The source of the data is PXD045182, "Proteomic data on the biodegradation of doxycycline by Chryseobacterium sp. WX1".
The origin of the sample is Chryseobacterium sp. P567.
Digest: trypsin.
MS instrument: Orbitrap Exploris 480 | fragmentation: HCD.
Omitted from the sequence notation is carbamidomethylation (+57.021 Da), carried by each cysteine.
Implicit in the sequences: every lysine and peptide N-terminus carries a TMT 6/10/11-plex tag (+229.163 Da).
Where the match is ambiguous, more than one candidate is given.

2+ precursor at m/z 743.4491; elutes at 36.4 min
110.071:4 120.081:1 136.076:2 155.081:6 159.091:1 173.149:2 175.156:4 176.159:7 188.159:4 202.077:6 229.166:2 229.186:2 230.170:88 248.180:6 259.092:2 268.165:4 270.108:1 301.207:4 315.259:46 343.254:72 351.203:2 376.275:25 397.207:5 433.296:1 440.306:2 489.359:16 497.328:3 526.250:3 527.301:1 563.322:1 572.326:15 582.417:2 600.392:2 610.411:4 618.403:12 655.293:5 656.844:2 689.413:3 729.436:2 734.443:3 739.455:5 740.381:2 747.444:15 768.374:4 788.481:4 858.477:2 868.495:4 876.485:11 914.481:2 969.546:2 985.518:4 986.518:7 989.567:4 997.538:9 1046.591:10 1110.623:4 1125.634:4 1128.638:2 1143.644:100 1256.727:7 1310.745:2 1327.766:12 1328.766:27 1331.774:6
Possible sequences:
* IPGLEEELK: 0.50
* LPGLEEELK: 0.50
The I/L forms fit the peaks equally well.
Measured neutral mass: 1484.884 Da
Fragment matches (best match): [(1143.644, "y(8)"), (230.170, "cleaved tag"), (343.254, "b(1)"), (315.259, "a(1)"), (376.275, "y(1)"), (489.359, "y(2)"), (572.326, "y(8)++"), (747.444, "y(4)"), (618.403, "y(3)"), (876.485, "y(5)"), (1046.591, "y(7)"), (997.538, "b(7)"), (155.081, "int(PG)"), (655.293, "int(PGLEEE)"), (397.207, "int(PGLE)"), (739.455, "b(5)"), (989.567, "y(6)"), (610.411, "b(4)"), (1110.623, "b(8)"), (1125.634, "y(8)-H2O"), (868.495, "b(6)"), (268.165, "int(PGL)"), (526.250, "int(PGLEE)"), (734.443, "precursor-H2O++"), (497.328, "b(3)"), (582.417, "a(4)"), (858.477, "y(5)-H2O"), (440.306, "b(2)"), (729.436, "y(4)-H2O"), (259.092, "int(EE)"), (969.546, "a(7)"), (600.392, "y(3)-H2O"), (563.322, "y(8)-H2O++")]